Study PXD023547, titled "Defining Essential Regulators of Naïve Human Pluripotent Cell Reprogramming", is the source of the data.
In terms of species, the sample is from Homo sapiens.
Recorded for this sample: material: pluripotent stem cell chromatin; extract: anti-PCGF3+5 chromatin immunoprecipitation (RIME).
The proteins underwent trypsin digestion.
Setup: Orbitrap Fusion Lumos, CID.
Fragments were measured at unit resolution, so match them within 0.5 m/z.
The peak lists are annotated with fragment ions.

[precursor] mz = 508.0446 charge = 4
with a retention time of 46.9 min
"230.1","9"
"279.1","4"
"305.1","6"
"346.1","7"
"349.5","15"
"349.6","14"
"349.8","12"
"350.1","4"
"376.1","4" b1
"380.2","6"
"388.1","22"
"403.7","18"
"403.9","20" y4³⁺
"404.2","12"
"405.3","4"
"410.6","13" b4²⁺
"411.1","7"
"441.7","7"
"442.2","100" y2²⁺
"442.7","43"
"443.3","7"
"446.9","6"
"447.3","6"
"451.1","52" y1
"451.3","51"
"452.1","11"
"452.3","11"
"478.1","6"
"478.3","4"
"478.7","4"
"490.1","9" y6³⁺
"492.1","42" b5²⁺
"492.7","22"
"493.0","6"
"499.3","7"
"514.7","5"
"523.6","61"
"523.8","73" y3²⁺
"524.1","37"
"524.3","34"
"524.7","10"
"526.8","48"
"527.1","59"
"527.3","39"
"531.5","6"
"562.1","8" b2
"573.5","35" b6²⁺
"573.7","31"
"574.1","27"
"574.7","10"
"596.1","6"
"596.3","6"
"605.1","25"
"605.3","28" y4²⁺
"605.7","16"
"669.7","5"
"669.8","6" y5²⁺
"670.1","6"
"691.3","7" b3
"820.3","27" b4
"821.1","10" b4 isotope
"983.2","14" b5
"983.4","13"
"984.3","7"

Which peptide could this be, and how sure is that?
  [TMTpro]-AWEEYYK[TMTpro]K[TMTpro]	confident

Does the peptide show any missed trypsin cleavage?
After K7; 1 in total.

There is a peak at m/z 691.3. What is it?
The signal at m/z 691.3 is annotated b3: the first 3 residues (AWE), charge 1+.

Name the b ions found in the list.
b1, b2, b3, b4, b5 and b6.